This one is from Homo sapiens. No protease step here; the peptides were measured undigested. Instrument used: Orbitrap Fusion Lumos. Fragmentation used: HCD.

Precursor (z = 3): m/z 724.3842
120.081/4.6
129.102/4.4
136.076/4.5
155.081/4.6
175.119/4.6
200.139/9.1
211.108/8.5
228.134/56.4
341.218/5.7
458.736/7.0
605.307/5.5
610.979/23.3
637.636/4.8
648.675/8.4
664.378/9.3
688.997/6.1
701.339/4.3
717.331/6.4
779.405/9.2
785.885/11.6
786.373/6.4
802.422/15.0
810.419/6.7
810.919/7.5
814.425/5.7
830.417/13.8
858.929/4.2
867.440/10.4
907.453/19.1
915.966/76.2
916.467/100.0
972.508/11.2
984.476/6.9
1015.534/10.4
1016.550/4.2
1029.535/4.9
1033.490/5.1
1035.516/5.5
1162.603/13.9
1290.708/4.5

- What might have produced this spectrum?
  INLPNNNTKFVHDNYVIR
Probability: 0.99

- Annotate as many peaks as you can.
  120.081: immonium F | 136.076: immonium Y | 175.119: y1 | 200.139: a2 | 211.108: b2-NH3 | 228.134: b2 | 341.218: b3 | 458.736: y7^2 | 610.979: y15^3 | 648.675: y16^3 | 664.378: y5 | 779.405: y6 | 810.419: y13^2 | 810.919: y13^2 iso1 | 858.929: y14-NH3^2 | 867.440: y14^2 | 907.453: y15-NH3^2 | 915.966: y15^2 | 916.467: y7 | 972.508: y16^2 | 1015.534: y8 | 1029.535: y17^2 | 1162.603: y9 | 1290.708: y10